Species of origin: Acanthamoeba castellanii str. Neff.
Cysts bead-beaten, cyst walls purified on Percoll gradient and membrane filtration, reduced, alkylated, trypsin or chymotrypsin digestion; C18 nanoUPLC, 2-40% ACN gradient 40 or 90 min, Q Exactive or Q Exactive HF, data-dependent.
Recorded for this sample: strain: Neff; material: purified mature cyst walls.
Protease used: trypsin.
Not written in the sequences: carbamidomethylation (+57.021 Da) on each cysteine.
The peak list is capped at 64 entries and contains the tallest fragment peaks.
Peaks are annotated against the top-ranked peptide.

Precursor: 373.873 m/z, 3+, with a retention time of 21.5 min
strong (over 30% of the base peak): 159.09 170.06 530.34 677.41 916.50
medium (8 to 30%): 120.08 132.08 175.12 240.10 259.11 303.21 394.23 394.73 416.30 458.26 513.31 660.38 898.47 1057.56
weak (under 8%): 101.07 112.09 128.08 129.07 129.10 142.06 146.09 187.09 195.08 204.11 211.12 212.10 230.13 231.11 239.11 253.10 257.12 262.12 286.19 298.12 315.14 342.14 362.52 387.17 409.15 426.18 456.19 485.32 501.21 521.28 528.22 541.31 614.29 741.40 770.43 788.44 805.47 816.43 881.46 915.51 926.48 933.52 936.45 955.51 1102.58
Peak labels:
mz,ion
916.50,y(7)-NH3
159.09,imm W
677.41,y(5)
530.34,y(4)
120.08,imm F
175.12,y(1)
416.30,y(3)
303.21,y(2)
394.73,y(6)-NH3++
513.31,y(4)-NH3
660.38,y(5)-NH3
805.47,y(6)
298.12,b(2)-NH3
262.12,FN internal
101.07,imm Q
315.14,b(2)
933.52,y(7)
286.19,y(2)-NH3
788.44,y(6)-NH3
112.09,imm R-NH3
257.12,QQ internal
426.18,b(3)-NH3
Proposed sequence: WQQFNLKR
Est. probability: 99%
PTMs: none | Formula: C52H78N16O12 | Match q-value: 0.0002 | Source protein: WH2 motif domain containing protein (ACA1_127630, L8GE17) | Position in protein: 140-147 | Precursor neutral mass: 1118.597 Da | Stretches of unproven order: none